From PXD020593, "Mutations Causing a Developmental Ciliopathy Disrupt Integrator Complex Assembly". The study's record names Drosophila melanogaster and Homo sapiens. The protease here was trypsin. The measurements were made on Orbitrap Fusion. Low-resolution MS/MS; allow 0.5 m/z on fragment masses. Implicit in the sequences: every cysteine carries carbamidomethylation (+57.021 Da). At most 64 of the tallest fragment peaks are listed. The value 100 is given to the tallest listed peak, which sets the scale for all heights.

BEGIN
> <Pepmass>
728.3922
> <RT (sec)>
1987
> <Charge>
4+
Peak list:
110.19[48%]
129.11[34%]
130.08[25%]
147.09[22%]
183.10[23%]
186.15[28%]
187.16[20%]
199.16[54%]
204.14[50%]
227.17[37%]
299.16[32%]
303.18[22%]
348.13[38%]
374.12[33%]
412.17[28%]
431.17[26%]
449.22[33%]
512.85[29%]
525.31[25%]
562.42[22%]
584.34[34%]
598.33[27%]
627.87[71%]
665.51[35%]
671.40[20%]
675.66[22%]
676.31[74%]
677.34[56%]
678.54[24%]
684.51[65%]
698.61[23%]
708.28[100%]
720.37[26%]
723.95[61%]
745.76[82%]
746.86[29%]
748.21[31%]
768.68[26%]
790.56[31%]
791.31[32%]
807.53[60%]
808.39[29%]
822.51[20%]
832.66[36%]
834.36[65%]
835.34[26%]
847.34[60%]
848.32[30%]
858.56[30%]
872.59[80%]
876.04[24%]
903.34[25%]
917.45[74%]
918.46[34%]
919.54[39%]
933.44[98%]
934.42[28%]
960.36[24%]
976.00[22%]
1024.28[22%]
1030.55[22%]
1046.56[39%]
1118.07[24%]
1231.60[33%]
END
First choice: [Gln->pyro-Glu]-QVHTLDAVLLSHPDAYHLGALPYLVGK
Est. probability: 0.99
Modifications: cyclisation to pyroglutamate on the N-terminus
Matched intensity: 61%
Bonds covered: 19 of 26
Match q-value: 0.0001
Species: Drosophila melanogaster
Peaks accounted for:
147.09 → y1
204.14 → y2
303.18 → y3
676.31 → y6
917.45 → y9
1030.55 → y10
807.53 → y15++
876.04 → y16++
919.54 → y17++
976.00 → y18++
1231.60 → y23++
348.13 → b3
449.22 → b4
748.21 → b7
847.34 → b8
960.36 → b9
791.31 → b15++
872.59 → b16++
627.87 → b17+++
665.51 → b18+++
684.51 → b19+++
708.28 → b20+++
832.66 → b23+++
903.34 → b25+++
129.11 → y1-H2O
186.15 → y2-H2O
431.17 → b4-H2O
183.10 → a2
584.34 → y16+++ or y11++
745.76 → b21+++ or y21+++
1118.07 → b21++ or y21++
723.95 → parent-H2O++++
110.19 → Imm-H
848.32 → b8 13C
918.46 → y9 13C